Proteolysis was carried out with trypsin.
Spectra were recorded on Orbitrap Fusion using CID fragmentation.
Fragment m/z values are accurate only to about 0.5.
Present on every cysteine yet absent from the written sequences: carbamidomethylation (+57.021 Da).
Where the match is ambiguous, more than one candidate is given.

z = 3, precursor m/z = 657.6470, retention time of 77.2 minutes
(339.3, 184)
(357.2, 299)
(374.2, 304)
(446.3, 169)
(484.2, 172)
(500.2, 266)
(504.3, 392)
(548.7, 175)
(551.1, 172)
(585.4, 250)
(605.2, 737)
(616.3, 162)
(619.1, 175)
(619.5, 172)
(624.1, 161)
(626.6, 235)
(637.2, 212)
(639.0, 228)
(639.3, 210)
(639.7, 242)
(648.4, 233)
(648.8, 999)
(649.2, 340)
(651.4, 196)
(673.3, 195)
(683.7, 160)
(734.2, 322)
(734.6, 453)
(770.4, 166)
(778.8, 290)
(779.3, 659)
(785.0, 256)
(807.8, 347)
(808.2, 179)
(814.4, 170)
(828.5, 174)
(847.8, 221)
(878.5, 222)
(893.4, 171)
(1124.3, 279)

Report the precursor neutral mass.
The expression (m/z − 1.00728) × 3 evaluates to 1969.919 Da.

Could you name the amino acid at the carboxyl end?
K (lysine).

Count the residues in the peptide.
Peptide length = 17 residues.

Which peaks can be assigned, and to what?
504.3 = y4, 605.2 = y5, 648.8 = y11++, 893.4 = y15++, 446.3 = b4, 1124.3 = b10, 619.1 = b11++, 683.7 = b12++, 785.0 = b14++, 734.2 = y6 or b13++

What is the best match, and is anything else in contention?
DAMKETYDLGLETTQQK
Reliability: 99%